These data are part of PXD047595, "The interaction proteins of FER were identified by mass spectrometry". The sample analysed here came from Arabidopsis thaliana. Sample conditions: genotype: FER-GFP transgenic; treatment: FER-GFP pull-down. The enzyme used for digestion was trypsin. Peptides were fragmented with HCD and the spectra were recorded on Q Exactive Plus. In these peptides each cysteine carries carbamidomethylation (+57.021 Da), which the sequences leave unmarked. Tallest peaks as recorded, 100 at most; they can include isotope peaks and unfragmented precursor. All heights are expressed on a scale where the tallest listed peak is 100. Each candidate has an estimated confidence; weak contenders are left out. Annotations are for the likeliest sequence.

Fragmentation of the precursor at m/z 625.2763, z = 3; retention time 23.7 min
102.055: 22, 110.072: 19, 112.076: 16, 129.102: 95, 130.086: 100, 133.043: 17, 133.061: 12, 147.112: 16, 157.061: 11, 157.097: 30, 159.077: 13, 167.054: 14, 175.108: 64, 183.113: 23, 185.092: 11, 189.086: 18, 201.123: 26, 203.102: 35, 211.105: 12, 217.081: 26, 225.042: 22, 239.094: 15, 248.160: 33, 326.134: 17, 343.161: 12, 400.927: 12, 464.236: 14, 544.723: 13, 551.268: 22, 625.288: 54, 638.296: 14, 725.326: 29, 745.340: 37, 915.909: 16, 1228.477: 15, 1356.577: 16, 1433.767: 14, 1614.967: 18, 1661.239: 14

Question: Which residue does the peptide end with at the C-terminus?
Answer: Lysine, i.e. K.

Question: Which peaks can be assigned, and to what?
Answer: 130.086 y1-NH3, 129.102 y1-H2O, 175.108 a2, 203.102 b2, 248.160 y2, 725.326 y7, 217.081 int(TD), 551.268 y5, 102.055 immonium E, 189.086 int(TD-CO), 1356.577 y13, 147.112 y1, 1228.477 y12, 638.296 y6, 464.236 y4, 185.092 b2-H2O

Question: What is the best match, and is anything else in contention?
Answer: TTTDVKDGDSESSSSETK
Confidence: 0.99

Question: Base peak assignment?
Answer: The peak at m/z 130.086 is assigned to y1-NH3, which represents the last residue (K), charge 1+ after loss of ammonia.

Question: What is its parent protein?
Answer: Transmembrane protein (C24_LOCUS20097, A0A5S9XYB9), residues 275 to 292; number of other genes with the same peptide: 3.

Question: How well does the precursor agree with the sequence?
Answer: The error is -0.1 ppm, given a calculated m/z of 625.2764.